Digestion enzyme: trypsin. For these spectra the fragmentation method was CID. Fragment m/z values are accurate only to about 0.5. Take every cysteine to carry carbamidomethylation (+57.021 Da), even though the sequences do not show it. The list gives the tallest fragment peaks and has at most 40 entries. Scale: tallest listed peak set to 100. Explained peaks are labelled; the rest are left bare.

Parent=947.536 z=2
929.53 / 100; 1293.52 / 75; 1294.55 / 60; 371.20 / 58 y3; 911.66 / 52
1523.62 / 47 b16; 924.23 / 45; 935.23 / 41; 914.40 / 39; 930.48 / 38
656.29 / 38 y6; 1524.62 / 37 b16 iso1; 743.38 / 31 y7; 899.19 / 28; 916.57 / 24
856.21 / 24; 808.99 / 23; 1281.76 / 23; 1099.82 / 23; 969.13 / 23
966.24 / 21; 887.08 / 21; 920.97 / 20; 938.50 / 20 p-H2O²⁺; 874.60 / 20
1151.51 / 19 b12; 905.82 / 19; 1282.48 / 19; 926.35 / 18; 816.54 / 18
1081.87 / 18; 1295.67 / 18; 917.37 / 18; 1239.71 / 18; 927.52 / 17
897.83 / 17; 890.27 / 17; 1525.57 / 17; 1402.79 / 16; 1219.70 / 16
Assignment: LALGALALEDALSN[+0.9840]GLPVR
ID confidence: 0.40
Lower-ranked matches: another sequence or form (confidence 0.60)